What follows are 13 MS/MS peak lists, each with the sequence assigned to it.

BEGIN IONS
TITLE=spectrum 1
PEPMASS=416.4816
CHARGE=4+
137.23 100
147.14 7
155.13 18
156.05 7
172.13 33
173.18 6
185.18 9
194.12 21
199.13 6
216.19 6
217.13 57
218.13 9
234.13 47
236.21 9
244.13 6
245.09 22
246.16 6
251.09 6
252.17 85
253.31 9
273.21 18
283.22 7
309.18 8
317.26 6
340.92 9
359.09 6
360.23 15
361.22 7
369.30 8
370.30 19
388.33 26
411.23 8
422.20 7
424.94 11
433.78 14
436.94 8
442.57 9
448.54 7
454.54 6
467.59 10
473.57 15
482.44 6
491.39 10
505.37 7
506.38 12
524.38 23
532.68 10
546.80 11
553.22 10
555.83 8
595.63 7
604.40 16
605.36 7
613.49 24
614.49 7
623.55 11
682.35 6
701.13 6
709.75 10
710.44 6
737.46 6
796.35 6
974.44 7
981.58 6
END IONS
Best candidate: MLGK[+8.0142]DEDENVK[+8.0142]K[+8.0142]PK[+8.0142]
Confidence: 0.99
Ion assignments: y_1-H2O at 137.23, y_2 at 252.17, a_2 at 217.13, y_2-H2O at 234.13, y_3 at 388.33, y_10²⁺ at 613.49, y_4 at 524.38, b_2 at 245.09, y_3-H2O at 370.30, y_1 at 155.13, y_10-H2O²⁺ at 604.40, y_7²⁺ at 433.78, y_4-H2O at 506.38, y_5 at 623.55, y_7-H2O²⁺ at 424.94, y_9-H2O²⁺ at 546.80, b_5 at 553.22, y_8²⁺ at 491.39, y_12²⁺ at 709.75, y_9²⁺ at 555.83, y_6²⁺ at 369.30, y_6 at 737.46, b_6 at 682.35, y_8 at 981.58

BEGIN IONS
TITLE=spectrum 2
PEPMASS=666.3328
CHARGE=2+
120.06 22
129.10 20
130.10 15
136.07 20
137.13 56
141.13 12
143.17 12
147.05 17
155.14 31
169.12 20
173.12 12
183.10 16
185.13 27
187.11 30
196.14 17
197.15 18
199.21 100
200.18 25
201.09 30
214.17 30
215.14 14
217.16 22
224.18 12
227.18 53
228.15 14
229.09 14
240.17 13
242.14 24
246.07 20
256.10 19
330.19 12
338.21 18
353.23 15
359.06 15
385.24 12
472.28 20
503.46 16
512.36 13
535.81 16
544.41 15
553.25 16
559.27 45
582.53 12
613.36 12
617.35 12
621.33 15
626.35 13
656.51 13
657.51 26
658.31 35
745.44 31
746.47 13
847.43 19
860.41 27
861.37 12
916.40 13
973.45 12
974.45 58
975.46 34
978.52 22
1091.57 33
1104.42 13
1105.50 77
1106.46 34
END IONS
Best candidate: LLMNDSVSSETK[+8.0142]
Confidence: 0.99
Ion assignments: a_2 at 199.21, y_10 at 1105.50, y_9 at 974.45, y_1-H2O at 137.13, b_2 at 227.18, y_5 at 559.27, y_6 at 658.31, y_9 isotope at 975.46, y_10 isotope at 1106.46, y_7 at 745.44, y_1 at 155.14, y_8 or b_8 at 860.41, parent-H2O²⁺ at 657.51, y_4 or b_4 at 472.28, y_2 at 256.10, y_10²⁺ at 553.25, y_7 isotope at 746.47, y_3 at 385.24, a_3 at 330.19

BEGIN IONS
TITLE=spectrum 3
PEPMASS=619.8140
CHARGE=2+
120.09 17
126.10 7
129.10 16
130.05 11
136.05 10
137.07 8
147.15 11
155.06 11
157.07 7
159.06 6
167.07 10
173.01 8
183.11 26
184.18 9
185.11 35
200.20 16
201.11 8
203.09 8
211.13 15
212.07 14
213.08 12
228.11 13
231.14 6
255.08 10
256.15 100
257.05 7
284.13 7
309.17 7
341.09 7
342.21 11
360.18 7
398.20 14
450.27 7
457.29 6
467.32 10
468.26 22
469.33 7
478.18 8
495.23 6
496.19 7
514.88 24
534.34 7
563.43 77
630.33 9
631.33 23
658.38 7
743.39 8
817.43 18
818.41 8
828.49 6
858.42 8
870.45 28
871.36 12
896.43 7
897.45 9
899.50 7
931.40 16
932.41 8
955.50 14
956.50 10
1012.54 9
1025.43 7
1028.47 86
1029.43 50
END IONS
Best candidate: IPPNWYPDAR[+10.0083]
Confidence: 0.99
Ion assignments: y_2 at 256.15, y_8 at 1028.47, y_9²⁺ at 563.43, y_8 isotope at 1029.43, y_1 at 185.11, a_2 at 183.11, y_8²⁺ at 514.88, y_5 at 631.33, y_4 at 468.26, y_6 at 817.43, y_7 at 931.40, b_2 at 211.13, a_8 at 955.50, imm Y at 136.05, y_1-H2O at 167.07, a_6 at 743.39, y_7 isotope at 932.41, y_6 isotope at 818.41, y_4-H2O at 450.27, y_4 isotope at 469.33, imm W at 159.06, y_7-H2O²⁺ at 457.29

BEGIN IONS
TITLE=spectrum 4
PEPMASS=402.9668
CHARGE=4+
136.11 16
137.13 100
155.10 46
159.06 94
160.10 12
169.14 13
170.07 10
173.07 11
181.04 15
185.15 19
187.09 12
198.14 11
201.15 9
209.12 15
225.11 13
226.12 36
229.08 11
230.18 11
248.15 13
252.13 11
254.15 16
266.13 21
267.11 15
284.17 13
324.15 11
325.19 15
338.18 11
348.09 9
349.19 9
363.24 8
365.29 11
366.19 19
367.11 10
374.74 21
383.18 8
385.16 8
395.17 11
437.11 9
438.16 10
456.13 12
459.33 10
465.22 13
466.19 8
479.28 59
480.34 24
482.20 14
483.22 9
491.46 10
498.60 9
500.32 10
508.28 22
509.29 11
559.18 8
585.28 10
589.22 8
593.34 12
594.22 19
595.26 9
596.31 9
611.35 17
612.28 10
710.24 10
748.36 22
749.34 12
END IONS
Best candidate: LQNWAHEK[+8.0142]DPQVK[+8.0142]
Confidence: 0.99
Ion assignments: y_1-H2O at 137.13, imm W at 159.06, y_4 at 479.28, y_1 at 155.10, y_4 isotope at 480.34, b_8²⁺ at 508.28, y_12²⁺ at 748.36, y_5 at 594.22, y_2 at 254.15, b_3-H2O at 338.18

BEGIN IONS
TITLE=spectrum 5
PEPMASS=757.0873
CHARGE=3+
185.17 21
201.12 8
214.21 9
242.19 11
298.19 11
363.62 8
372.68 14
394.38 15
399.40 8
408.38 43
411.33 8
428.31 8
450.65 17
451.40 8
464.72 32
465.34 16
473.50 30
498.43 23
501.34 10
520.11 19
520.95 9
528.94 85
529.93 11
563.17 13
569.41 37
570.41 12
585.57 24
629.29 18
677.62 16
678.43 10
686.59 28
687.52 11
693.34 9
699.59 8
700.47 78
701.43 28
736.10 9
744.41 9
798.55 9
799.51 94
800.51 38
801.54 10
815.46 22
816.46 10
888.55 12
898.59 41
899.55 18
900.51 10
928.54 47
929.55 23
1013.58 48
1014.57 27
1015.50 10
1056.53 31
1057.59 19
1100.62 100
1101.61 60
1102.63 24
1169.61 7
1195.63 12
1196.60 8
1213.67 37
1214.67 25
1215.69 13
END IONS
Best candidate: K[+8.0142]VQHQDALQISDVVMASLLR[+10.0083]
Confidence: 0.99
Ion assignments: y_10 at 1100.62, y_7 at 799.51, b_9²⁺ at 528.94, y_6 at 700.47, y_10 isotope at 1101.61, y_9 at 1013.58, b_8 at 928.54, b_7²⁺ at 408.38, y_8 at 898.59, y_7 isotope at 800.51, y_5 at 569.41, y_11 at 1213.67, b_8²⁺ at 464.72, b_9 at 1056.53, y_6 isotope at 701.43, b_12²⁺ at 686.59, y_9 isotope at 1014.57, y_11 isotope at 1214.67, b_10²⁺ at 585.57, b_8 isotope at 929.55, y_4 at 498.43, b_7 at 815.46, y_1 at 185.17, b_9 isotope at 1057.59, b_5 or b_11²⁺ at 629.29, y_8 isotope at 899.55, b_12-H2O²⁺ at 677.62, b_6²⁺ at 372.68, y_5 isotope at 570.41, y_2 at 298.19, b_7 isotope at 816.46, b_4 at 501.34, b_13²⁺ at 736.10, b_6 at 744.41, y_3 at 411.33, b_7-H2O²⁺ at 399.40, b_10 at 1169.61

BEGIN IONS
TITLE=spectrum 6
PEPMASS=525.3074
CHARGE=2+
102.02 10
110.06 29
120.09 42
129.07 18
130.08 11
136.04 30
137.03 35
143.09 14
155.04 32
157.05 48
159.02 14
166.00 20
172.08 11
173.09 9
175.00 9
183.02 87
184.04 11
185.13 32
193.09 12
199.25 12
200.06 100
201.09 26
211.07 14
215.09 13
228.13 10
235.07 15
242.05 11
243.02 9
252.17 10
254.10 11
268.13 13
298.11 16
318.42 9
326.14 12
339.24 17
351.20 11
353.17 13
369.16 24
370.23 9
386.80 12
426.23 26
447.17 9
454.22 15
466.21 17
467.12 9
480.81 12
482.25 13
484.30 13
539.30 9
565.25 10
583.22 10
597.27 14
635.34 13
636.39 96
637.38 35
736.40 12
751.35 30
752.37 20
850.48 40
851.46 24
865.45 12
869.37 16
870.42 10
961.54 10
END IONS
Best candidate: AQVDPLSALK[+8.0142]
Confidence: 0.99
Ion assignments: b_2 at 200.06, y_6 at 636.39, b_2-NH3 at 183.02, y_8 at 850.48, y_6 isotope at 637.38, y_1-H2O at 137.03, y_1 at 155.04, y_7 at 751.35, y_4 at 426.23, y_8 isotope at 851.46, y_3 at 339.24, y_2 at 268.13, a_2 at 172.08, y_9-NH3 at 961.54, y_5 at 539.30

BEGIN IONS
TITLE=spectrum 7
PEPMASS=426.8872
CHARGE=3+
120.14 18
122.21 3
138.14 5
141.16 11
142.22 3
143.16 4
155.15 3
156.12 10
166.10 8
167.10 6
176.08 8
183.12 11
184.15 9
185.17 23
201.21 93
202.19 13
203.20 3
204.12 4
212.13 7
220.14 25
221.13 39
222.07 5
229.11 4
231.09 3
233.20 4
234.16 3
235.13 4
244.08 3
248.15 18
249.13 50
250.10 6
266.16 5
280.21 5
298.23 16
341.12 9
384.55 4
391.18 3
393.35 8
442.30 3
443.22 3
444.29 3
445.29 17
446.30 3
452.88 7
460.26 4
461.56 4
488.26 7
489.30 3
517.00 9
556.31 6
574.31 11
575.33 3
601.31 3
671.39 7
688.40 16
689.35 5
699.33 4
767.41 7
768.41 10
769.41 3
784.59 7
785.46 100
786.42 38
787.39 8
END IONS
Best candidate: DLQHPNEFIR[+10.0083]
Confidence: 0.99
Ion assignments: y_6 at 785.46, a_2 at 201.21, y_6 isotope at 786.42, y_1 at 185.17, imm F at 120.14, y_3 at 445.29, y_5 at 688.40, y_2 at 298.23, y_4 at 574.31, y_6-NH3 at 768.41, y_8-H2O²⁺ at 517.00, y_6²⁺ at 393.35, y_4-H2O at 556.31, y_5 isotope at 689.35, y_2-H2O at 280.21, b_2 at 229.11, y_3 isotope at 446.30, y_4 isotope at 575.33, y_6-NH3 isotope at 769.41

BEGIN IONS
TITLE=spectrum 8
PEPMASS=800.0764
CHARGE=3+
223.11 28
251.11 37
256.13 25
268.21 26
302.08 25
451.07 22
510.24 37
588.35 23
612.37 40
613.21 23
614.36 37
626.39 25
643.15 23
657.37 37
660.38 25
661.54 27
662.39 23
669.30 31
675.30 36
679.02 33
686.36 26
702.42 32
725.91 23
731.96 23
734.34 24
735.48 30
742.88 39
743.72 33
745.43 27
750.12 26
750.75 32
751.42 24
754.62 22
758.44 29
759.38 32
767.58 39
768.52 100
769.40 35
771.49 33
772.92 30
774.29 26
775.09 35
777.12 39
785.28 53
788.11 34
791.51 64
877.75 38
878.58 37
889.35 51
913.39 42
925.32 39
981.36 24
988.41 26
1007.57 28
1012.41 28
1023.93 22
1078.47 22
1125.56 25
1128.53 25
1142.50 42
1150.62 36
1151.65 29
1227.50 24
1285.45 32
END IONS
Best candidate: GPVK[+8.0142]PTGGPGGGGTQTQQQM[+15.9949]NQLK[+8.0142]
Confidence: 0.99
Ion assignments: y_6 at 785.28, y_9 at 1142.50, y_7 or b_11 at 913.39, y_17²⁺ at 877.75, y_4 at 510.24, y_5 at 657.37, b_8 at 702.42, y_11²⁺ at 686.36, y_2 at 268.21, y_9-NH3 at 1125.56, b_14 at 1128.53, b_17-H2O²⁺ or y_13-H2O²⁺ at 734.34, b_6 at 588.35

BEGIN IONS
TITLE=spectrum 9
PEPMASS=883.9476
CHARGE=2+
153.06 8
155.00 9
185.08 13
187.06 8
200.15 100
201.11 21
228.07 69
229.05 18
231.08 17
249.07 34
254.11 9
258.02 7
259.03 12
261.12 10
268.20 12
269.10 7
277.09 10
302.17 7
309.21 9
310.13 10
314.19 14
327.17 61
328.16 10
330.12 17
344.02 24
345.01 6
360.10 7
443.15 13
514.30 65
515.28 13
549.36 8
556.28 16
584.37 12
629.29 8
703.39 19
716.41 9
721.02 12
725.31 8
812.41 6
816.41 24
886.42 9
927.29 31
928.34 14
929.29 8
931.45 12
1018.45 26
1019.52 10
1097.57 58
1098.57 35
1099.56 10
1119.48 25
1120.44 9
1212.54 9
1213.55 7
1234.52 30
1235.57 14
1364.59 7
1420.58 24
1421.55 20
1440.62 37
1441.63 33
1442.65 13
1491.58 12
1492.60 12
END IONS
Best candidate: NLVPMDPNGLSDPYVK[+8.0142]
Confidence: 0.99
Ion assignments: a_2 at 200.15, b_2 at 228.07, y_4 at 514.30, b_3 at 327.17, y_10 at 1097.57, y_13 at 1440.62, y_10 isotope at 1098.57, y_13 isotope at 1441.63, y_4 isotope at 515.28, y_13²⁺ at 721.02, b_3-NH3 at 310.13, y_1 at 155.00, y_8 at 886.42, y_6 at 716.41, y_2 at 254.11, b_3-H2O at 309.21, y_11 at 1212.54, y_10²⁺ at 549.36, y_5 at 629.29, y_11 isotope at 1213.55, y_7-NH3 at 812.41

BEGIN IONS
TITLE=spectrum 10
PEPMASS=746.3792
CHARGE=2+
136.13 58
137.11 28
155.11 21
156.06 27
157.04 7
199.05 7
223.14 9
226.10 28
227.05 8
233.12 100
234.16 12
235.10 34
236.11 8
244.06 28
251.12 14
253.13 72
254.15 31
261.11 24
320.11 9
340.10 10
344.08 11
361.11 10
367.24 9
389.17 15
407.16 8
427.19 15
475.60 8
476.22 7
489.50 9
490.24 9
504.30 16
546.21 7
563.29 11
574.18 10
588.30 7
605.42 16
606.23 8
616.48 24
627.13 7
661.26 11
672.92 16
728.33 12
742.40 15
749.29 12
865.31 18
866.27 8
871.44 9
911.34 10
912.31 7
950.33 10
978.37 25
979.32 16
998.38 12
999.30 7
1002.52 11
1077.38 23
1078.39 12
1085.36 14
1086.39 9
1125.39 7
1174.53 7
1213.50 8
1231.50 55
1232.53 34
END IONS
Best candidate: FLGGDMEHTHLVK[+8.0142]
Confidence: 0.99
Ion assignments: a_2 at 233.12, y_11 at 1231.50, y_11 isotope at 1232.53, b_2 at 261.11, y_11²⁺ at 616.48, y_1 at 155.11, y_5 at 605.42, y_4 at 504.30, y_12²⁺ at 672.92, y_6 at 742.40, y_8 at 1002.52, b_10²⁺ at 563.29, b_5 at 490.24, y_3 at 367.24, y_7 at 871.44, y_5 isotope at 606.23, b_10 at 1125.39, y_10 at 1174.53, y_5-NH3 at 588.30

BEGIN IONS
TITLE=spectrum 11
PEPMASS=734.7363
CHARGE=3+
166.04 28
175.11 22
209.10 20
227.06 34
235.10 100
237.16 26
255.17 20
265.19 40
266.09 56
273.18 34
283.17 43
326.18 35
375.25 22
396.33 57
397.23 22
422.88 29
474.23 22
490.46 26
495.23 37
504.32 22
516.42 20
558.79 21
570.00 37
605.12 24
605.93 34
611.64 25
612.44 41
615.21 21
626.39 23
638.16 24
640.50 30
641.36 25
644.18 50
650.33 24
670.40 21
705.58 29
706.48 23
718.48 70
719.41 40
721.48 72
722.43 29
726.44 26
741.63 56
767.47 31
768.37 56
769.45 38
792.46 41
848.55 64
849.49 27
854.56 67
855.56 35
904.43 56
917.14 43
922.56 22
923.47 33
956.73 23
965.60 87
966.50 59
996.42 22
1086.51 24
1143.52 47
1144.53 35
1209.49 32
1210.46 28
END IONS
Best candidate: K[+8.0142]K[+8.0142]PHASVGTHGYMAPEVLQK[+8.0142]
Confidence: 0.99
Ion assignments: y_18²⁺ at 965.60, y_6 at 721.48, b_16²⁺ at 854.56, y_16²⁺ at 848.55, y_3 at 396.33, b_17²⁺ or b_9-H2O at 904.43, b_14²⁺ at 741.63, y_18³⁺ at 644.18, y_10 at 1143.52, y_17²⁺ at 917.14, y_2 at 283.17, y_7 at 792.46, y_2-H2O at 265.19, y_4 at 495.23, y_10 isotope at 1144.53, b_2 at 273.18, y_8 at 923.47, b_12²⁺ at 640.50, y_6 isotope at 722.43, y_17³⁺ at 611.64, y_9 at 1086.51, b_9 at 922.56, b_11²⁺ at 558.79, b_2-H2O at 255.17

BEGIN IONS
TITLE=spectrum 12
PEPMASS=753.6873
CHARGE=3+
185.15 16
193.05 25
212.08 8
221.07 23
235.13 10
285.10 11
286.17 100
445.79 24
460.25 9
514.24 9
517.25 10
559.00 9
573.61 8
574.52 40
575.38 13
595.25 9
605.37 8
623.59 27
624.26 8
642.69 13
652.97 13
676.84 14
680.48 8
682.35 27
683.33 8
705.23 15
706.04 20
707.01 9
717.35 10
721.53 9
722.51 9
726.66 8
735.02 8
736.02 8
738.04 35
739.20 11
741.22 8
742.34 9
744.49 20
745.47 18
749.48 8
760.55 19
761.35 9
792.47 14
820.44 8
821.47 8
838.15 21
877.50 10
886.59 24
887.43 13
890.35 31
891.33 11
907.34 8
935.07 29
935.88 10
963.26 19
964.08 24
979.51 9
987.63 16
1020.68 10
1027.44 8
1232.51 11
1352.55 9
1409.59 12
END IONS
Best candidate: GYLGPPHQGPPMHHASGHDTR[+10.0083]
Confidence: 0.99
Ion assignments: y_2 at 286.17, b_17³⁺ at 574.52, y_8 at 890.35, y_17²⁺ at 935.07, y_6 at 682.35, a_2 at 193.05, y_16²⁺ at 886.59, b_2 at 221.07, y_15²⁺ at 838.15, b_19²⁺ at 987.63, y_1 at 185.15, y_13²⁺ at 705.23, y_13 at 1409.59, b_12 at 1232.51, y_8 isotope at 891.33, y_5 at 595.25, b_7 at 722.51, a_5 at 460.25, y_12 at 1352.55, y_9²⁺ at 514.24, y_20³⁺ at 735.02, b_9 at 907.34, y_19³⁺ at 680.48, y_6 isotope at 683.33, y_9 at 1027.44

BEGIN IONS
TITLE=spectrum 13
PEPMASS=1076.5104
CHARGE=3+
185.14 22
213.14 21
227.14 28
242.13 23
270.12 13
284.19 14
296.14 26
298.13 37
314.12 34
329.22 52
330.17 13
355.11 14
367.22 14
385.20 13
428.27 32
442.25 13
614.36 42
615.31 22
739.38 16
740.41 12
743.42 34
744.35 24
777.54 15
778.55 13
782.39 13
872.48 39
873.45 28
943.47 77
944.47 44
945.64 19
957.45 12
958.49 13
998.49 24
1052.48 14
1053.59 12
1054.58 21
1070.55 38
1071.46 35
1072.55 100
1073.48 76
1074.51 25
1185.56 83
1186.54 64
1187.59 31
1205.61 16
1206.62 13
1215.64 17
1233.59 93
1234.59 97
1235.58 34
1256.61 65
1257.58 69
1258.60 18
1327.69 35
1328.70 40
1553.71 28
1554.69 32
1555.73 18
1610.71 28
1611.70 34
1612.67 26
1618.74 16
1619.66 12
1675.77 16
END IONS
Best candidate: K[+8.0142]SDLFQDDLYPDTAGPEAALEAEEWVSGR[+10.0083]
Confidence: 0.99
Ion assignments: y_9 at 1072.55, b_10 at 1233.59, y_10 at 1185.56, y_8 at 943.47, y_9 isotope at 1073.48, y_11 at 1256.61, y_10 isotope at 1186.54, y_3 at 329.22, y_8 isotope at 944.47, y_5 at 614.36, y_7 at 872.48, b_9 at 1070.55, y_12 at 1327.69, y_6 at 743.42, y_15 isotope at 1611.70, y_14 isotope at 1554.69, y_4 at 428.27, y_14 at 1553.71, y_7 isotope at 873.45, y_15 at 1610.71, y_2 at 242.13, y_1 at 185.14, y_5 isotope at 615.31, y_9-H2O at 1054.58, b_10-H2O at 1215.64, a_10 at 1205.61, y_14²⁺ at 777.54, b_9-H2O at 1052.48, b_8 at 957.45

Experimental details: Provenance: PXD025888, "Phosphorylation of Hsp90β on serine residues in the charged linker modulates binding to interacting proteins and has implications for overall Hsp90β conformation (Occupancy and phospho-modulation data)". Taxonomy: Homo sapiens. Instrument for these spectra: Orbitrap Fusion. Low-resolution MS/MS; allow 0.5 m/z on fragment masses.